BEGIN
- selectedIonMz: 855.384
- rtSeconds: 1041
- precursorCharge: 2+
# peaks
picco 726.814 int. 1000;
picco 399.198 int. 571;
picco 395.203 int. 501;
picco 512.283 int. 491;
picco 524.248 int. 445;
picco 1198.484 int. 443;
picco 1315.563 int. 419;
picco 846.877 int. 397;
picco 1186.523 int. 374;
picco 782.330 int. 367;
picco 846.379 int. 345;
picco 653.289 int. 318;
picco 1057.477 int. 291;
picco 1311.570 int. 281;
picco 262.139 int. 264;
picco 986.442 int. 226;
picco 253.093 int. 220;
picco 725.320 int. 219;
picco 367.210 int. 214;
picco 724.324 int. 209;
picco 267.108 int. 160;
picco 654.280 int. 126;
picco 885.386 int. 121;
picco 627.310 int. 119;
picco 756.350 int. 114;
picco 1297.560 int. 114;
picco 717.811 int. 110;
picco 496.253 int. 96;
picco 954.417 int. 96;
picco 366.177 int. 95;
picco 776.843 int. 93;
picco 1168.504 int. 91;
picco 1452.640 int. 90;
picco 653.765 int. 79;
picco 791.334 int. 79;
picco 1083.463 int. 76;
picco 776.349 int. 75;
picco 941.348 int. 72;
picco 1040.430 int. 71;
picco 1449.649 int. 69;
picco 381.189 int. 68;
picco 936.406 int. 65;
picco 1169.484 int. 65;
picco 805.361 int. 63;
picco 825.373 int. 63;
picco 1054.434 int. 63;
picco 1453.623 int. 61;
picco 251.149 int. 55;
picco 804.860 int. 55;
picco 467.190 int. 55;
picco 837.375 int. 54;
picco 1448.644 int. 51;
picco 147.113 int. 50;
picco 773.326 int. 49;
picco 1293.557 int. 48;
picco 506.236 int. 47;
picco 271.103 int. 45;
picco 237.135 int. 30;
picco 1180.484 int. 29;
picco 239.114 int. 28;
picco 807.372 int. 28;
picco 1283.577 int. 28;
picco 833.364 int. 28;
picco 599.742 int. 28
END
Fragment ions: [(147.113, "y1"), (262.139, "y2"), (399.198, "y3"), (512.283, "y4"), (627.310, "y5"), (756.350, "y6"), (885.386, "y7"), (986.442, "y8"), (1057.477, "y9"), (1186.523, "y10"), (1315.563, "y11"), (726.814, "y12(2+)"), (776.349, "y13(2+)"), (804.860, "y14(2+)"), (395.203, "b4"), (524.248, "b5"), (653.289, "b6"), (724.324, "b7"), (825.373, "b8"), (954.417, "b9"), (1083.463, "b10"), (1198.484, "b11"), (599.742, "b11(2+)"), (1311.570, "b12"), (782.330, "b14(2+)"), (381.189, "y3-H2O"), (1168.504, "y10-H2O"), (1169.484, "y10-NH3"), (1297.560, "y11-H2O"), (717.811, "y12-H2O(2+)"), (506.236, "b5-H2O"), (936.406, "b9-H2O"), (1180.484, "b11-H2O"), (1293.557, "b12-H2O"), (773.326, "b14-H2O(2+)"), (367.210, "a4"), (496.253, "a5"), (1283.577, "a12"), (846.379, "prec-H2O(2+)"), (846.877, "prec-NH3(2+)"), (237.135, "int(VH)"), (239.114, "int(HE-CO)"), (251.149, "int(IH)"), (253.093, "int(HD)"), (267.108, "int(HE)"), (366.177, "int(VHE)"), (467.190, "int(HEEA)"), (805.361, "y14(2+) isotope")]
Sequence: TGVHEEATEEDIHDK
Match confidence: 0.99
Could also be: none
Molecular formula: C70H108N20O30
Calculated mass: 1708.7540 Da
Cleavages seen: 14 of 14
From protein: RNA-binding protein 8A (RBM8A, Q9Y5S9)
Protein's organism: Homo sapiens
Precursor neutral mass: 1708.753 Da
Order not shown by the fragments: none

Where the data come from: Sampled organism(s): Homo sapiens. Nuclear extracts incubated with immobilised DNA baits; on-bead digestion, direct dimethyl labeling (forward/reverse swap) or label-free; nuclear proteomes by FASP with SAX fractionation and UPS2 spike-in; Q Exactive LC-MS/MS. Experimental condition: material: peripheral blood mononuclear cell nuclear extract; treatment: none (nuclear proteome); extract: nuclear extract, FASP digest; method: label-free, SAX fractionation; fraction: SAX pH 4. The spectra were recorded with HCD fragmentation.